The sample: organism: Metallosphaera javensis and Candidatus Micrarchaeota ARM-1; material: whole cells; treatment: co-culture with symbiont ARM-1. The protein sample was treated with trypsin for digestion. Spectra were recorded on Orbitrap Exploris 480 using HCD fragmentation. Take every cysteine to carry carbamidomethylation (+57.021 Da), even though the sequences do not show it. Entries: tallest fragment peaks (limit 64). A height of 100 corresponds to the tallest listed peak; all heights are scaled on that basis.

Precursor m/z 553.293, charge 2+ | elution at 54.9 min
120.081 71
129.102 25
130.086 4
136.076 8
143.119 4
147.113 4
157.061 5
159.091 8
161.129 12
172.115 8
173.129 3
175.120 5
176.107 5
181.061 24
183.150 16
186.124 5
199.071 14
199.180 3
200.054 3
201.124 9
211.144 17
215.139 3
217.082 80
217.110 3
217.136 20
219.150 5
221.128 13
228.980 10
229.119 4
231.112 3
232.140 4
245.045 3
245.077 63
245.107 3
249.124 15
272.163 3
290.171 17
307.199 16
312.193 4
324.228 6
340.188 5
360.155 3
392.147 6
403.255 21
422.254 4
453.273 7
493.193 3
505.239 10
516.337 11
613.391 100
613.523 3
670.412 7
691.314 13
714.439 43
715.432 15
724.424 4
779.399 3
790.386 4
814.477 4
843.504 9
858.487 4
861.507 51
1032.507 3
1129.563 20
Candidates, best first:
1) DEFTPLLE(me)K 0.85
Modifications: methylation on E8; Elemental formula: C51H80N10O17; Theoretical neutral mass: 1104.5703 Da; Matched intensity: 69%; Backbone bonds with an ion: 7 of 8; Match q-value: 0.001; Neutral mass: 1104.571 Da
Fragment assignments:
120.08 → Imm-F
129.10 → y(1)-H2O
130.09 → y(1)-NH3
147.11 → y(1)
183.15 → int(PL-CO)
211.14 → int(PL)
217.08 → a(2)
221.13 → int(FT-CO)
231.11 → int(FT-H2O)
245.08 → b(2)
249.12 → int(FT)
272.16 → y(2)-H2O
290.17 → y(2)
307.20 → y(5)++
312.19 → int(TPL)
324.23 → int(PLL)
392.15 → b(3)
403.26 → y(3)
422.25 → y(7)-H2O++
493.19 → b(4)
516.34 → y(4)
613.39 → y(5)
714.44 → y(6)
843.50 → y(7)-H2O
861.51 → y(7)